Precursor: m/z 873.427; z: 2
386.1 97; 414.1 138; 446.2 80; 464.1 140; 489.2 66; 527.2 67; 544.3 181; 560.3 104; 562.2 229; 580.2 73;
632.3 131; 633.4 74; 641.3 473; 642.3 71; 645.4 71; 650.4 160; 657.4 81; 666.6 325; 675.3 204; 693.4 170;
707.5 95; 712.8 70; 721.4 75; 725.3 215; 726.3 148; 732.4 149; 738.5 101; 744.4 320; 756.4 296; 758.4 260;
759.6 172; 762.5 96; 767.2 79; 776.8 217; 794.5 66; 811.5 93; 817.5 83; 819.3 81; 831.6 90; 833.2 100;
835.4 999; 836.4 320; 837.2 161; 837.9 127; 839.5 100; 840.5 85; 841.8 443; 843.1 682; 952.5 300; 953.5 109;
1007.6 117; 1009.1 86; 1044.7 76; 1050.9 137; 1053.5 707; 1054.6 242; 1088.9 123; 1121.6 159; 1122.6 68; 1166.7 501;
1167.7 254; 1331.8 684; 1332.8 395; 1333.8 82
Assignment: EYTSVITVPN[+0.9840]GGHWGK, probability 85%
Modified residues: deamidation on N10; Intensity explained: 30%; Cleavages seen: 6 of 15; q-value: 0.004; Order not shown by the fragments: E1-V5, V8-P9, H13-K16
Peak annotations:
527.2 y4
562.2 b5-H2O
580.2 b5
641.3 y6
642.3 y6 iso1
675.3 b6-H2O
693.4 b6
756.4 y7
794.5 b7
952.5 y9
953.5 y9 iso1
1053.5 y10
1054.6 y10 iso1
1166.7 y11
1167.7 y11 iso1

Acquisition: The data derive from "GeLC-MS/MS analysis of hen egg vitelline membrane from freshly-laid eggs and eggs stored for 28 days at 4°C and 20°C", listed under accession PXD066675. The sample material stems from Gallus gallus. Recorded for this sample: strain: Lohmann Tradition laying hens; material: egg vitelline membrane; time: 28 days storage; treatment: storage at 20 °C. The enzyme used for digestion was trypsin. Instrument for these spectra: LTQ Orbitrap Velos. Expect fragment mass errors of up to 0.5 m/z.